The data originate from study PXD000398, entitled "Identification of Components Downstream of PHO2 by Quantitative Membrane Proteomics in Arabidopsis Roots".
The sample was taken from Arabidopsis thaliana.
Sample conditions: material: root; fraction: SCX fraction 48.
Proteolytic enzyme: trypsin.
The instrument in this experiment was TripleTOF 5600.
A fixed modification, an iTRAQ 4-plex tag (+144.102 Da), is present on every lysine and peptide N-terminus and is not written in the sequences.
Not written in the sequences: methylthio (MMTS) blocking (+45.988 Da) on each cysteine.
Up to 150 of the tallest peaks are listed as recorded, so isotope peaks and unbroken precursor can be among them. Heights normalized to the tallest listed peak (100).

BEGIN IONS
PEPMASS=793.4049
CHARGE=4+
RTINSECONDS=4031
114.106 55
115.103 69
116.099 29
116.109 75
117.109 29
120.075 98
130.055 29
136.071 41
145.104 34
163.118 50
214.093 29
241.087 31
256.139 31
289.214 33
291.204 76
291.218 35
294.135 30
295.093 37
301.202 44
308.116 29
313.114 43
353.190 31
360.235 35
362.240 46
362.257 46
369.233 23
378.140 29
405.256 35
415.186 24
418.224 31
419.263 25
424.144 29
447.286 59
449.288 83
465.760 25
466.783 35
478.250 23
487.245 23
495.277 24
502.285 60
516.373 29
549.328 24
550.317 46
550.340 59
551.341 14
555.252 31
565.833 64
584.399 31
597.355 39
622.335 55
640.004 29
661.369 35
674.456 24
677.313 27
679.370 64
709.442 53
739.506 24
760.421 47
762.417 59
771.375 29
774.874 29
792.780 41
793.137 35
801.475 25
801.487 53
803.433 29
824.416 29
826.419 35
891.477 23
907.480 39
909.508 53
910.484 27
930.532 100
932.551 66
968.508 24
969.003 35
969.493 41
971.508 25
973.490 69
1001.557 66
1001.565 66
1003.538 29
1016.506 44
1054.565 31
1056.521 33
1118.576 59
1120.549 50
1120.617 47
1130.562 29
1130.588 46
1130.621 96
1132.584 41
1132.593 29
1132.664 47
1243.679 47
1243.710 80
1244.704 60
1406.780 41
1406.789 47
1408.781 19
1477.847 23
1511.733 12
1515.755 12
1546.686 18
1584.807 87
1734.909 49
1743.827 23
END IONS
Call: KVSAEEAEIYAQENSLFFM(ox)ETSAK
Match probability: 0.99
Modifications: oxidation on M19; Error: +1.6 ppm; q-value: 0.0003; Observed mass: 3169.590 Da; Residues the ladder does not order: K1-V2, S3-A4, I9-Y10, A11-S15
Marked peaks: 449.288 = y3, 116.109 = tag reporter, 115.103 = tag reporter, 973.490 = y7, 932.551 = b6, 679.370 = y5, 502.285 = b7++, 550.340 = y4, 762.417 = y6-CH4SO, 114.106 = tag reporter, 1120.549 = y8, 362.257 = y2, 969.493 = b15++, 661.369 = y5-H2O, 826.419 = y6, 291.218 = y1, 1132.593 = b8, 117.109 = tag reporter, 516.373 = b2, 674.456 = b4, 478.250 = y7-H2O++, 487.245 = y7++, 1408.781 = b10, 551.341 = y4 isotope